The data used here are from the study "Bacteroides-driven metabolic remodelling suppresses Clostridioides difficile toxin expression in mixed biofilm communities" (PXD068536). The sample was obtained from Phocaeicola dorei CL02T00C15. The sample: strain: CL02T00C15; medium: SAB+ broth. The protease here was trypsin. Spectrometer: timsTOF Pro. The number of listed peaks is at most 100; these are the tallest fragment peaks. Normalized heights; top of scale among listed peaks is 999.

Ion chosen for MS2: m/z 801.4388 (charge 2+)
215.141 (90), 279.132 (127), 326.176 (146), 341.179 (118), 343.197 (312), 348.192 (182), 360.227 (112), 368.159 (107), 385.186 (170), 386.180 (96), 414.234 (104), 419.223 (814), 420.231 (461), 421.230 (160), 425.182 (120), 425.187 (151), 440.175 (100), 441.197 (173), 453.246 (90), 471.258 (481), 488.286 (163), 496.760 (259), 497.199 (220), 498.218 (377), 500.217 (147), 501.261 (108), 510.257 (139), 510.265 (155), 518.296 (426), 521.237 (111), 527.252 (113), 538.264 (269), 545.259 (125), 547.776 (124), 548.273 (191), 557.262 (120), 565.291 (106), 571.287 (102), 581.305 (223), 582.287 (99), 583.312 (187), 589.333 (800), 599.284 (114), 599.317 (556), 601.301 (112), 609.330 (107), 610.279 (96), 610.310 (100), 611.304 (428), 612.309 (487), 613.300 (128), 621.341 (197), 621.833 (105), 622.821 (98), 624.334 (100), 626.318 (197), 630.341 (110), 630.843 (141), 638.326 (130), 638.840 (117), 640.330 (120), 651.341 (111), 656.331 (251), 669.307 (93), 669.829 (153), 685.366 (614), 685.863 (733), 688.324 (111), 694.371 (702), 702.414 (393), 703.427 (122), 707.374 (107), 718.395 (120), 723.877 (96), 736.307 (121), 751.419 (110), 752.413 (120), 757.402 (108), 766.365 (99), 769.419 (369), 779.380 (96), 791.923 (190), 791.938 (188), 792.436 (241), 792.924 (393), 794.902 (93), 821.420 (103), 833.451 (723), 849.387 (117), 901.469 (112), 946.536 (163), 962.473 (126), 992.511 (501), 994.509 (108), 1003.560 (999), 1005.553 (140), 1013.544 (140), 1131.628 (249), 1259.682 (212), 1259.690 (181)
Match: TLQQQGIMIAVASNK (almost certain)
Chemical formula: C68H120N20O22S
Calculated monoisotopic mass: 1600.8607 Da
Intensity explained: 53%
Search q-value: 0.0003
Peak labels:
- 215.141: b2
- 326.176: b3-NH3
- 343.197: b3
- 348.192: y3
- 385.186: int(QQQ)
- 419.223: y4
- 453.246: b4-H2O
- 471.258: b4
- 501.261: y5-NH3
- 518.296: y5
- 581.305: b5-H2O
- 582.287: b5-NH3
- 589.333: y6
- 599.317: b5
- 621.341: y12-H2O++
- 621.833: y12-NH3++
- 630.341: y12++
- 630.843: y12++ isotope
- 638.326: b6-H2O
- 656.331: b6
- 685.366: y13-H2O++
- 685.863: y13-NH3++
- 694.371: y13++
- 702.414: y7
- 751.419: b7-H2O
- 769.419: b7
- 792.436: p-H2O++
- 792.924: p-NH3++
- 833.451: y8
- 946.536: y9
- 1003.560: y10
- 1013.544: b9
- 1131.628: y11
- 1259.682: y12